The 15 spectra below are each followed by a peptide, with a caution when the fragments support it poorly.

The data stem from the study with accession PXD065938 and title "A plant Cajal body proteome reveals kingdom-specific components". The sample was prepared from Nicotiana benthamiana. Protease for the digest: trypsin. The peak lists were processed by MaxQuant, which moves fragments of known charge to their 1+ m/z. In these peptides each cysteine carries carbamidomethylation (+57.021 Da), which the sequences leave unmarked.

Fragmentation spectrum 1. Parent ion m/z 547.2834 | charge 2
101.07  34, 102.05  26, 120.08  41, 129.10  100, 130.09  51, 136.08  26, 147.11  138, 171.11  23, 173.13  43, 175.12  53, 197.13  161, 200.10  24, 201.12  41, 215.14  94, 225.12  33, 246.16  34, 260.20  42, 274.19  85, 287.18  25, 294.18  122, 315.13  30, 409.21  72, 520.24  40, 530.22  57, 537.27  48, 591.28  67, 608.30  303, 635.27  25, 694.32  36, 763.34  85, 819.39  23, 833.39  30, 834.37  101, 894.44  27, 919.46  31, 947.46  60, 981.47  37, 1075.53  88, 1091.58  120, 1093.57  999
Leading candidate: (ac)-RSDAYQALK
Conf.: 0.45
Other contenders: n/a
Labelled peaks: Q immonium 101.07, y1-H2O 129.10, y1-NH3 130.09, Y immonium 136.08, y1 147.11, y2 260.20, b5 635.27, b6 763.34, b7 834.37, a8 919.46, b8 947.46, precursor 1093.57

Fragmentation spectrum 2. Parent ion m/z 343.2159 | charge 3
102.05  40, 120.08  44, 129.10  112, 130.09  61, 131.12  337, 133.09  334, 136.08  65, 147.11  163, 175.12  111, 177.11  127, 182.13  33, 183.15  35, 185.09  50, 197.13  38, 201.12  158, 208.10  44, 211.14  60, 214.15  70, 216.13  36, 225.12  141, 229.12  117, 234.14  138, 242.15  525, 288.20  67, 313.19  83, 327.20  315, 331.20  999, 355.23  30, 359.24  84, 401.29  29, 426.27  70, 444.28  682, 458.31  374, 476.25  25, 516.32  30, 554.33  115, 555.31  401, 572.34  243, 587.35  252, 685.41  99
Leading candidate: IQALELLAR selected as M+1
Conf.: 0.98
Other contenders: n/a
Mods: none
Elemental formula: C46H83N13O13
Labelled peaks: E immonium 102.05, y1 175.12, a2 214.15, b2-NH3 225.12, b2 242.15, b3 313.19, y3 359.24, b4 426.27, b5 555.31

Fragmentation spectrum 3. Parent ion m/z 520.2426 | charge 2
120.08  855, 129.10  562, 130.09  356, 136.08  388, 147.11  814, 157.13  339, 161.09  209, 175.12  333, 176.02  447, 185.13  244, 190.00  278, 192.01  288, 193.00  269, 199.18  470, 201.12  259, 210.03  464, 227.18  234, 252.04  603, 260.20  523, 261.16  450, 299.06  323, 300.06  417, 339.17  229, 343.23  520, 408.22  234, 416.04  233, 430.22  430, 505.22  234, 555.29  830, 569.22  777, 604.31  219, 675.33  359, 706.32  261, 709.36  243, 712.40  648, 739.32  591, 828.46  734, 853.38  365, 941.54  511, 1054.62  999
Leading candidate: EGLGLSM(ox)CR selected as M+1
Conf.: 0.60
Other contenders: n/a
Labelled peaks: y1 175.12, b4-H2O 339.17, y4-CH4SO 505.22, y4 569.22, y6-CH4SO 675.33, y6 739.32

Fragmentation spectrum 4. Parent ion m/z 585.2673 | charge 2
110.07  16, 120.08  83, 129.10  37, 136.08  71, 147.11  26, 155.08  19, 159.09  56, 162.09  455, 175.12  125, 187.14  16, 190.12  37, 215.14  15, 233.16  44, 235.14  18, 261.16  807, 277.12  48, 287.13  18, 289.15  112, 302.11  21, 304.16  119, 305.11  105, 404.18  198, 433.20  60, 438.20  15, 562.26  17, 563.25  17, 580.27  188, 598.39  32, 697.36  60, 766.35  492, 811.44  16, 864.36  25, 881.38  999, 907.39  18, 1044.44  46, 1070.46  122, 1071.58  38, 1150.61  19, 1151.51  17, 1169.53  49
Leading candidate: (+26)-VYDWFEER
Conf.: 0.85
Other contenders: n/a
Mods: an acetaldehyde adduct on the N-terminus
Labelled peaks: F immonium 120.08, Y immonium 136.08, W immonium 159.09, y1 175.12, a2 261.16, internal FE 277.12, y2-NH3 287.13, b2 289.15, internal DW 302.11, y2 304.16, b3 404.18, y3 433.20, y4-H2O 562.26, y4-NH3 563.25, y4 580.27, y5 766.35, y6-NH3 864.36, y6 881.38, y7 1044.44, precursor 1169.53

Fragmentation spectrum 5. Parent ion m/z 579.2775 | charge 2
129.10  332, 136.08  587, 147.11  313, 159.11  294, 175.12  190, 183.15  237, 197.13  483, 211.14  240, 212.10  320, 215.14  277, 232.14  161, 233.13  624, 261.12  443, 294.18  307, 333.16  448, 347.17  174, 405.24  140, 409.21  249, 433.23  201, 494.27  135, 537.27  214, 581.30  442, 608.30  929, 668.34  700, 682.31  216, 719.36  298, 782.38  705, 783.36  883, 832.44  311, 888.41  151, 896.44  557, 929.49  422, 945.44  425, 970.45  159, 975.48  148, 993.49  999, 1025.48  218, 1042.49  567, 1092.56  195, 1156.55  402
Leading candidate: GGPYNSSYVGR selected as M+1
Conf.: 0.90
Other contenders: n/a
Mods: none
Elemental formula: C50H73N15O17
Labelled peaks: Y immonium 136.08, y1 175.12, b3 212.10, y2 232.14, y4 494.27, y5 581.30, y6 668.34, y7 782.38, y8 945.44, y9-NH3 1025.48, y9 1042.49

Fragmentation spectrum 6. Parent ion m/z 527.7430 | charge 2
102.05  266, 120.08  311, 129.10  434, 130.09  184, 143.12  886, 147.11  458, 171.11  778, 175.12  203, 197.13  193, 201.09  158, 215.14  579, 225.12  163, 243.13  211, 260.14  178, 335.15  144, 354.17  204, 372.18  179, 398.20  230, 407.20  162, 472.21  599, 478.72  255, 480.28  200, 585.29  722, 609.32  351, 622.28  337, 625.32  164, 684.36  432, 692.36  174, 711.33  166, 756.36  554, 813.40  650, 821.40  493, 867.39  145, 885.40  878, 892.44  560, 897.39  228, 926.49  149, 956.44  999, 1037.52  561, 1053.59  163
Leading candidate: GVGEYVNCR selected as M+1
Conf.: 0.75
Other contenders: n/a
Labelled peaks: E immonium 102.05, a2 129.10, y1 175.12, y2 335.15, y5 711.33, y7 897.39

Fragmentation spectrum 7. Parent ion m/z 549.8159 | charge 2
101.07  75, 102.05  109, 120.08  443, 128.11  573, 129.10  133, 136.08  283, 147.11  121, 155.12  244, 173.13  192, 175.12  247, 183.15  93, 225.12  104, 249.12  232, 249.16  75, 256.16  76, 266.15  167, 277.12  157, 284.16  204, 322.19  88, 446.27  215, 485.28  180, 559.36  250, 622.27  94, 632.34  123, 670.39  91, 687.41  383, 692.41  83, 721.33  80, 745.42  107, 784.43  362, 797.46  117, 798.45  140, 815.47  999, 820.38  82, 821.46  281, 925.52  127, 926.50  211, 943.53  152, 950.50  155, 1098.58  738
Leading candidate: (ac)-LQQQLTAVR
Conf.: 0.80
Other contenders: n/a
Labelled peaks: Q immonium 101.07, a1 128.11, y1 175.12, a2 256.16, b2-H2O 266.15, b2 284.16, y4 446.27, y5 559.36, y6-NH3 670.39, y6 687.41, y7-H2O 797.46, y7-NH3 798.45, y7 815.47, y8-H2O 925.52, y8-NH3 926.50, y8 943.53

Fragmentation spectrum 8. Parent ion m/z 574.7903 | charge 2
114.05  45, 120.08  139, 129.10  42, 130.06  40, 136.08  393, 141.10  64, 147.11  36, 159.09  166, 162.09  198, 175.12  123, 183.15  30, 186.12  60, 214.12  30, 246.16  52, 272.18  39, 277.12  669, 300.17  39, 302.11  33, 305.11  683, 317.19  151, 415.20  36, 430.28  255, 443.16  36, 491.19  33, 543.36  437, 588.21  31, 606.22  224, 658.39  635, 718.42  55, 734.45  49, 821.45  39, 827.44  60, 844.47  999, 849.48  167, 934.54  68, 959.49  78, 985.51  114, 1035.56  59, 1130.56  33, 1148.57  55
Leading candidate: (+26)-YDWDLLAAR
Conf.: 0.85
Other contenders: n/a
Mods: an acetaldehyde adduct on the N-terminus
Labelled peaks: Y immonium 136.08, W immonium 159.09, a1 162.09, y1 175.12, y2 246.16, a2 277.12, y3-NH3 300.17, internal DW 302.11, b2 305.11, y3 317.19, internal WDL 415.20, y4 430.28, b3 491.19, y5 543.36, b4-H2O 588.21, b4 606.22, y6 658.39, y7-NH3 827.44, y7 844.47, y8 959.49, precursor 1148.57

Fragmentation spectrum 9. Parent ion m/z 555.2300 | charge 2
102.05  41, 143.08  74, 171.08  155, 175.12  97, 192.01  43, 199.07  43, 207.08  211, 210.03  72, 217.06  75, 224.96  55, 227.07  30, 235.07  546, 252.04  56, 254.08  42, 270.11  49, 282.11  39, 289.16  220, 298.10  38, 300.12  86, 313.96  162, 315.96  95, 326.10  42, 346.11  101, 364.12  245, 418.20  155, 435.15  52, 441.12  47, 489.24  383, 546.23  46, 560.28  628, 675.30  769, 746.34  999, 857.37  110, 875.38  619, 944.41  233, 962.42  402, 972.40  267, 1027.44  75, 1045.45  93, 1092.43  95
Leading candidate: M(ox)SEADAAENR
Conf.: 0.75
Other contenders: n/a
Labelled peaks: E immonium 102.05, internal AA 143.08, b2-CH4SO 171.08, y1 175.12, a2 207.08, b2-H2O 217.06, b2 235.07, y2 289.16, b3-CH4SO 300.12, b3-H2O 346.11, b3 364.12, y3 418.20, b4 435.15, y4 489.24, precursor-H2O++ 546.23, y5 560.28, y6 675.30, y7 746.34, y8-H2O 857.37, y8 875.38, y9-H2O 944.41, y9 962.42

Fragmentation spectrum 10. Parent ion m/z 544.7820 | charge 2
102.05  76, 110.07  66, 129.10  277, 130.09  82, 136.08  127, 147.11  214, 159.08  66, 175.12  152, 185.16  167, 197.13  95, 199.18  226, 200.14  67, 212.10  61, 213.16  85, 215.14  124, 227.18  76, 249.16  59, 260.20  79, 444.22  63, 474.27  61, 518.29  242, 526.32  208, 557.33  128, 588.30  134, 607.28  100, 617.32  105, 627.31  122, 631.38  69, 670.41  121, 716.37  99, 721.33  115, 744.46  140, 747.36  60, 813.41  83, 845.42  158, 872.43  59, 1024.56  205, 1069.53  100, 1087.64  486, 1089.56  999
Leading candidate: (+26)-AGGHFVM(ox)SIK
Conf.: 0.35
Other contenders: KAEAEAAAEAK, 0.15
The evidence is split between these peptides.
Labelled peaks (first sequence): H immonium 110.07, y1-H2O 129.10, y1-NH3 130.09, y1 147.11, b3 212.10, y2 260.20

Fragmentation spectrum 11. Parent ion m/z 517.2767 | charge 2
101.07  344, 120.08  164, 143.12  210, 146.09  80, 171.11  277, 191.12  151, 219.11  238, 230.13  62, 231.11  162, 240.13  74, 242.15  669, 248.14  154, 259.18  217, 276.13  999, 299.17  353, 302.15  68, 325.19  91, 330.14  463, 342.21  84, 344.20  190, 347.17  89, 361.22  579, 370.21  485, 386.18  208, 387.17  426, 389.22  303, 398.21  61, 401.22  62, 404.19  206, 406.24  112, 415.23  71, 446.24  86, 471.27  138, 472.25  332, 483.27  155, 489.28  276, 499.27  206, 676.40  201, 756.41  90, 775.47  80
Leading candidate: no reliable match

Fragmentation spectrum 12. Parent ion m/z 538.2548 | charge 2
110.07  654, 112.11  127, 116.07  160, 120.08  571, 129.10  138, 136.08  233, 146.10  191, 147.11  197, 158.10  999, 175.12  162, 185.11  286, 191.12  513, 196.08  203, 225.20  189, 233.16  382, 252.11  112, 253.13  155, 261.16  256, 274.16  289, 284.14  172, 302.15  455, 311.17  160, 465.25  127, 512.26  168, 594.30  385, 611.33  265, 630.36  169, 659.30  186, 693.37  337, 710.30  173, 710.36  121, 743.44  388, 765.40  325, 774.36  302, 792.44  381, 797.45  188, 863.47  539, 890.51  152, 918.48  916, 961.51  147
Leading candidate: (+26)-FQFNM(ox)IHP
Conf.: 0.55
Other contenders: n/a
Labelled peaks: H immonium 110.07, y1 116.07, F immonium 120.08, a1 146.10, y2 253.13, a2 274.16, b2-H2O 284.14, b2 302.15, b5 710.30, y6-CH4SO 710.36, y6 774.36

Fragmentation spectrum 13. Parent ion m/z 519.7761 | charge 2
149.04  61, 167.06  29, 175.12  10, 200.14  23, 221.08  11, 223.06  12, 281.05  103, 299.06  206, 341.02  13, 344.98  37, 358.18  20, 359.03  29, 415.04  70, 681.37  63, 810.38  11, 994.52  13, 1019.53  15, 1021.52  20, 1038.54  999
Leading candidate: GGSRPGPPTGR
Conf.: 0.60
Other contenders: n/a
Labelled peaks: y1 175.12, b4 358.18, y7 681.37, precursor 1038.54

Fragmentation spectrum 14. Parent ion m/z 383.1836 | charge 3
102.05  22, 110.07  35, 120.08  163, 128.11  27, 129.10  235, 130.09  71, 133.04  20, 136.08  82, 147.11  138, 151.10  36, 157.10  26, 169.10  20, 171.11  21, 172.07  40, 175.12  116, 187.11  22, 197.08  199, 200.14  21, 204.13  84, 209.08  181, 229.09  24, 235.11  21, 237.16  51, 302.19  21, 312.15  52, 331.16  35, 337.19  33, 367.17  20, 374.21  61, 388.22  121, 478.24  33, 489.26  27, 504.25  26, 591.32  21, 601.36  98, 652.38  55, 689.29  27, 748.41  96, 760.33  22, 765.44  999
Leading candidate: KSDFGD(-h2o)GASPGK
Conf.: 0.75
Other contenders: n/a
Labelled peaks: F immonium 120.08, y1-H2O 129.10, y1-NH3 130.09, y1 147.11, y3++ 151.10, y2-NH3 187.11, y2 204.13, b3 331.16, y4 388.22, b7 689.29, b8 760.33

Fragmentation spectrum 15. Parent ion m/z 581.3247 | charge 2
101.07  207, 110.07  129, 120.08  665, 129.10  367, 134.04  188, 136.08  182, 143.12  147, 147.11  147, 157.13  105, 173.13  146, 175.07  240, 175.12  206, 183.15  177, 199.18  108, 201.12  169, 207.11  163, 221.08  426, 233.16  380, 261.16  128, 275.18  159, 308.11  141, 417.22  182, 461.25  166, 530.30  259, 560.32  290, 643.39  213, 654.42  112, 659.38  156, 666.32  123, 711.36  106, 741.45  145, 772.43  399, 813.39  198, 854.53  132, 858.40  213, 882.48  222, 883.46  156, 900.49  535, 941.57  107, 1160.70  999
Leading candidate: FLQEILQNR selected as M+1
Conf.: 0.90
Other contenders: n/a
Mods: none
Elemental formula: C52H85N15O15
Labelled peaks: Q immonium 101.07, F immonium 120.08, y1 175.12, a2 233.16, b2 261.16, y3 417.22, y4 530.30, y5 643.39, y6 772.43, y7-H2O 882.48, y7-NH3 883.46, y7 900.49